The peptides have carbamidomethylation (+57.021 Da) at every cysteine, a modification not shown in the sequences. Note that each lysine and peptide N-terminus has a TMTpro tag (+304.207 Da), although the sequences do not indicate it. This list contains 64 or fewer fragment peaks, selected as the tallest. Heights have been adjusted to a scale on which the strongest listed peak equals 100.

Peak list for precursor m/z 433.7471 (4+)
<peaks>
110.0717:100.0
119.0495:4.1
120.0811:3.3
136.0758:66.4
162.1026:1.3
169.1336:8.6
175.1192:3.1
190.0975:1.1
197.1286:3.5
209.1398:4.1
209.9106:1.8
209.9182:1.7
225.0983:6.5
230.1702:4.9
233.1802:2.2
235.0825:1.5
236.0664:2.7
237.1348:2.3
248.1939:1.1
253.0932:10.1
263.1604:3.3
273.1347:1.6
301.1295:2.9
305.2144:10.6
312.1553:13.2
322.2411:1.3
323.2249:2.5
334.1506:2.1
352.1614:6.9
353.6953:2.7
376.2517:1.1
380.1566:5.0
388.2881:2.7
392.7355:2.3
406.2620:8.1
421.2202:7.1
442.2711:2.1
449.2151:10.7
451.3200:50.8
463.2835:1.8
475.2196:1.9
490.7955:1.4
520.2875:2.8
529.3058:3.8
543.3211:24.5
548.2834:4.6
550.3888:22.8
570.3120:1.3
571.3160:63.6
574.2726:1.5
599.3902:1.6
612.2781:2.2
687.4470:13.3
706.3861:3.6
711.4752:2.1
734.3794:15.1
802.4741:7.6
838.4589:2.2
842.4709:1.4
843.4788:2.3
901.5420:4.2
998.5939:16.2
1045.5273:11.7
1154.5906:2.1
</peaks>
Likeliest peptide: EHYPVDHVK
Assignment confidence: confident
PTMs: only the fixed ones | Chemical formula: C67[13C]14H124N16[15N]4O21 | Theoretical neutral mass: 1730.9601 Da | Protein: Ribosome quality control complex subunit NEMF (NEMF, A0A9F2KWQ3) | Protein positions: 151-159 | Organism: Python bivittatus | Neutral mass: 1730.959 Da | Order taken from the database: E1-H2
Assignments:
451.32 y1
550.39 y2
687.45 y3
802.47 y4
901.54 y5
998.59 y6
571.32 b2
734.38 b3
1045.53 b6
392.74 y4-18^2
442.27 y5-18^2
490.80 y6-18^2
406.26 a1
543.32 a2
706.39 a3
169.13 int PV-28
197.13 int PV
209.14 int HV-28
225.10 int DH-28
237.13 int HV
253.09 int DH
273.13 int HY-28
301.13 int HY
312.16 int PVD
352.16 int VDH
449.22 int PVDH
475.22 int YPVD
548.28 int PVDHV
110.07 imm H
136.08 imm Y
305.21 intact tag

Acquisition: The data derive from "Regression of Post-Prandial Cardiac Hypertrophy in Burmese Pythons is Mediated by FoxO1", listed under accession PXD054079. The sample was prepared from Python bivittatus. Sample conditions: material: heart ventricle tissue; mixed: pooled feeding timepoints (TMT multiplex). Proteins were proteolysed with trypsin. These spectra were measured on Q Exactive HF-X. Peaks come from MaxQuant's processed lists, in which most multiply charged fragments are given as 1+.